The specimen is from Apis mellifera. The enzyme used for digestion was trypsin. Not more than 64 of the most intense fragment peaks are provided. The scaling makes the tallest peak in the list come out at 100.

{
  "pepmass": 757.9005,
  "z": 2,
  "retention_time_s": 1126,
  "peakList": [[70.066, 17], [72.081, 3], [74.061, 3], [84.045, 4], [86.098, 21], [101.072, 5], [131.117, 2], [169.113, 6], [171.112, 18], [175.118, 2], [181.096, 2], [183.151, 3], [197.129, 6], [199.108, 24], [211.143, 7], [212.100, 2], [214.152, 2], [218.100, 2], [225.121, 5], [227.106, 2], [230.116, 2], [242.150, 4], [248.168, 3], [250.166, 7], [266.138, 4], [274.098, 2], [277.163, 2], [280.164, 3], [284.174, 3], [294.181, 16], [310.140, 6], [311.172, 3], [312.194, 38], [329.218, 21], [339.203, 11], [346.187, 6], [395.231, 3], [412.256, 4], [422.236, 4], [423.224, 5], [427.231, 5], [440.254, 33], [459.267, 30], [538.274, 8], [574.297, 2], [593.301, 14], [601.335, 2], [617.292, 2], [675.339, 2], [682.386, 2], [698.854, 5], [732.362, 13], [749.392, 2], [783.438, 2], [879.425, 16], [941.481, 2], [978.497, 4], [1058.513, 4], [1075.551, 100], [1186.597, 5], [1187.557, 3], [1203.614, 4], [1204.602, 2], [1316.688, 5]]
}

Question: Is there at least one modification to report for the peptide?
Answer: Modifications to report: none.

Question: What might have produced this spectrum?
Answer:
  TPLQPVFGTDIGNR	confident, 99%

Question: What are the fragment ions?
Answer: 70.066 [imm. P], 72.081 [imm. V], 74.061 [a1+], 84.045 [imm. Q-NH3], 86.098 [imm. L/I], 101.072 [imm. Q], 171.112 [a2+], 175.118 [y1+], 181.096 [b2-H2O+], 183.151 [int. PL-CO], 197.129 [int. PV], 199.108 [b2+], 211.143 [int. PL], 214.152 [int. LQ-CO], 242.150 [int. LQ], 274.098 [int. GTD], 294.181 [b3-H2O+], 312.194 [b3+], 339.203 [int. PLQ], 346.187 [y3+], 412.256 [a4+], 422.236 [b4-H2O+], 423.224 [b4-NH3+], 440.254 [b4+], 459.267 [y4+], 538.274 [y10++], 574.297 [y5+], 593.301 [y11-H2O++], 617.292 [int. PVFGTD], 675.339 [y6+], 682.386 [int. PLQPVF], 698.854 [y13-NH3++], 732.362 [y7+], 749.392 [parent-NH3++], 783.438 [b7+], 879.425 [y8+], 978.497 [y9+], 1058.513 [y10-NH3+], 1075.551 [y10+], 1186.597 [y11-NH3+], 1203.614 [y11+], 1204.602 [y11+ iso1], 1316.688 [y12+]

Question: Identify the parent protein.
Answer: Apoptosis-inducing factor 3 isoform X1 (LOC413958, A0A7M7LMJ3), residues 369 to 382.

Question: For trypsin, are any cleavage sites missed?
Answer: No.